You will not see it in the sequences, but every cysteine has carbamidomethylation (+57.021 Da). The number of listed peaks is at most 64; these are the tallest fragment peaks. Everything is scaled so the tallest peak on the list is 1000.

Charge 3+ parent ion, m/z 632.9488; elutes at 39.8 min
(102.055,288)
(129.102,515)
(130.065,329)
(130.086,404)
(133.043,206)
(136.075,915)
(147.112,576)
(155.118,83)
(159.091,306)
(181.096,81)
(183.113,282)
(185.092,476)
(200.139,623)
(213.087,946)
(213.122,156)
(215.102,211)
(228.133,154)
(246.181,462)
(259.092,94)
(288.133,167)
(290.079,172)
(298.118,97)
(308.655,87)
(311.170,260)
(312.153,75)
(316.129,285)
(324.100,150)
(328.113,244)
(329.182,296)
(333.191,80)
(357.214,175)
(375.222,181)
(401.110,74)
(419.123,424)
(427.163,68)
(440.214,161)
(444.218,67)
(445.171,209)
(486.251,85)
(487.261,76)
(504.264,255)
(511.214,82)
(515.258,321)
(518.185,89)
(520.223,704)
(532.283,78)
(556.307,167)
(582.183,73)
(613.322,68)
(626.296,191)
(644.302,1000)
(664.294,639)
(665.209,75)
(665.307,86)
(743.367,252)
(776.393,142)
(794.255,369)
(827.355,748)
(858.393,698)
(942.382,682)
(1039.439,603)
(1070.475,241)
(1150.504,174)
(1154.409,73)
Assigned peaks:
y1	147.11
y2	246.18
y3	375.22
y4	504.26
y5	664.29
y6	827.36
y7	942.38
y8	1039.44
y8^2	520.22
b2	200.14
b3	329.18
b4	515.26
b5	644.30
b6	743.37
b7	858.39
b9	1070.48
y1-H2O	129.10
y1-NH3	130.09
y3-H2O	357.21
y4-H2O	486.25
y8-H2O^2	511.21
b2-NH3	183.11
b3-H2O	311.17
b3-NH3	312.15
b5-H2O	626.30
a4	487.26
int DP-CO	185.09
int DP	213.09
int VD	215.10
int EE	259.09
int EW-CO	288.13
int CE	290.08
int EW-H2O	298.12
int EW	316.13
int YC	324.10
int DPD	328.11
int CEE-H2O	401.11
int CEE	419.12
int EWE	445.17
int YCEE	582.18
imm(E)	102.06
imm(C(cam))	133.04
imm(Y)	136.08
imm(W)	159.09
Interpretation: KAEWEVDPDYCEEVK
Probability correct: 0.99
Formula: C83H121N19O30S
Mass error: -0.1 ppm
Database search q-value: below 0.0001
Source protein: Extracellular serine/threonine protein kinase FAM20C (FAM20C, Q8IXL6)
Position in protein: 416-430

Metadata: The biological source of the sample is Homo sapiens. Enzyme used for proteolysis: trypsin. Spectra from Q Exactive, fragmentation method HCD.